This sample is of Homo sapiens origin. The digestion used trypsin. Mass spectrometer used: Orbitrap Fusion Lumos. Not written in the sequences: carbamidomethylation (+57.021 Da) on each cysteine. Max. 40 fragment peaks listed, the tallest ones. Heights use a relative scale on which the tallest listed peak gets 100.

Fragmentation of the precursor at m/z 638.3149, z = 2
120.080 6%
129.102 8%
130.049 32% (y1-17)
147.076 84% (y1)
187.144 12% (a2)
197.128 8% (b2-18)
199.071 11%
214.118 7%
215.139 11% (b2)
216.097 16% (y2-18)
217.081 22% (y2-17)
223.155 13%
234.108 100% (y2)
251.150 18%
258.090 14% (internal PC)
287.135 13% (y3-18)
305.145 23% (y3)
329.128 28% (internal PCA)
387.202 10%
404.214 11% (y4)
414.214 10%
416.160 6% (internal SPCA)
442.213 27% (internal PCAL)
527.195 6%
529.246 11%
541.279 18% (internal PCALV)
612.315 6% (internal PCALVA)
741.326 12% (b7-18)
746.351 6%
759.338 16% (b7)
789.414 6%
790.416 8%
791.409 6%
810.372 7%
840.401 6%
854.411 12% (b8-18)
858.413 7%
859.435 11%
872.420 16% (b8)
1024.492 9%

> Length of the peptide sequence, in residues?
It has 12 residues.

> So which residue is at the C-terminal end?
Q, glutamine.

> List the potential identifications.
{"LTESPCALVASQ": "99%"}

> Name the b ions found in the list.
b2, b7 and b8.